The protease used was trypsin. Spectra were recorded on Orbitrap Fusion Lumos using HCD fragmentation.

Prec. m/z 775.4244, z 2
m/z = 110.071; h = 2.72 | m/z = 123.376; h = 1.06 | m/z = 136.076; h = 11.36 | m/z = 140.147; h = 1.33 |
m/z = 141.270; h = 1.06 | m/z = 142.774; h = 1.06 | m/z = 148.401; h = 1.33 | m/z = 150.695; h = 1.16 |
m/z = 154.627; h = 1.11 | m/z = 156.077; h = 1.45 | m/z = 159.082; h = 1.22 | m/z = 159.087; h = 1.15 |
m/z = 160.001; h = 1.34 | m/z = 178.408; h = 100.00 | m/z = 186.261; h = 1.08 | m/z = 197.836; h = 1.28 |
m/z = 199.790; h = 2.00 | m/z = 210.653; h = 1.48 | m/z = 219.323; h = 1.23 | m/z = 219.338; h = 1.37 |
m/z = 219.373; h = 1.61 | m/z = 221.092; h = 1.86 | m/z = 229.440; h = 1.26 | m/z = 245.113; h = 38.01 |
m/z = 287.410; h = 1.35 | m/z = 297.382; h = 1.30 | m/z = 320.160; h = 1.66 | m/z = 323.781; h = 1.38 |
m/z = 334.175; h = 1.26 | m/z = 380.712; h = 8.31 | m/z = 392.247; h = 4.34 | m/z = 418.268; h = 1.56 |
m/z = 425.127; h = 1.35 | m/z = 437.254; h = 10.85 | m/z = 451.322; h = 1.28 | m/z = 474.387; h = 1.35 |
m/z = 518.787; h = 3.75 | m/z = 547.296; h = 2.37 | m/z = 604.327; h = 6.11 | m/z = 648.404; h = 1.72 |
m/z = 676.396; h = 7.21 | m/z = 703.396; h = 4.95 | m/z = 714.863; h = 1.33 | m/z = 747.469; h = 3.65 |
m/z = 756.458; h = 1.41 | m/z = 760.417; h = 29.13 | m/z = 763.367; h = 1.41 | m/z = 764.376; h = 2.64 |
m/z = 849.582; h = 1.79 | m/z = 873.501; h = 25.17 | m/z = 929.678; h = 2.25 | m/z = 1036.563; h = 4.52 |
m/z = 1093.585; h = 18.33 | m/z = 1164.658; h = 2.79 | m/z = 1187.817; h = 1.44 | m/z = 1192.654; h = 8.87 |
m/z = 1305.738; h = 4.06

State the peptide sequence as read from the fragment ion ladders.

The precursor ion (m/z 775.4244, charge 2+) has a neutral mass of 1548.834 Da.

From the N-terminus, the b series, with one proton (1.007) as its origin:
b1 392.247: +391.240 = S with the terminal +304.21
b3 604.327: +212.080 = a gap that could be D + P
b4 703.396: +99.069 = V
b5 760.417: +57.021 = G
b6 873.501: +113.084 = L/I
b7 1036.563: +163.062 = Y
b8 1093.585: +57.022 = G
b9 1192.654: +99.069 = V
b10 1305.738: +113.084 = L/I
(MH+ - H2O) less the final b ion: 226.09 = a gap that could be E + P

The steps fix [TMTpro]-S[gap 212.080]VGLYGVL[gap 226.09], where a mass stands for residues that they leave open. L = Leu or Ile.

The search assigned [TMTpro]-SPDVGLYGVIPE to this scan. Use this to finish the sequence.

212.080 Da is PD, whose residues add up to 212.080.
226.09 Da is PE, whose residues add up to 226.095.
The whole peptide comes to 1548.836 Da, against 1548.834 measured.

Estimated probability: 99%
Peak annotations:
| m/z | ion |
|---|---|
| 136.076 | imm(Y) |
| 221.092 | internal YG |
| 245.113 | y2 |
| 320.160 | internal YGV |
| 334.175 | internal GLY |
| 392.247 | b1 |
| 604.327 | b3 |
| 703.396 | b4 |
| 760.417 | b5 |
| 873.501 | b6 |
| 1036.563 | b7 |
| 1093.585 | b8 |
| 1164.658 | a9 |
| 1192.654 | b9 |
| 1305.738 | b10 |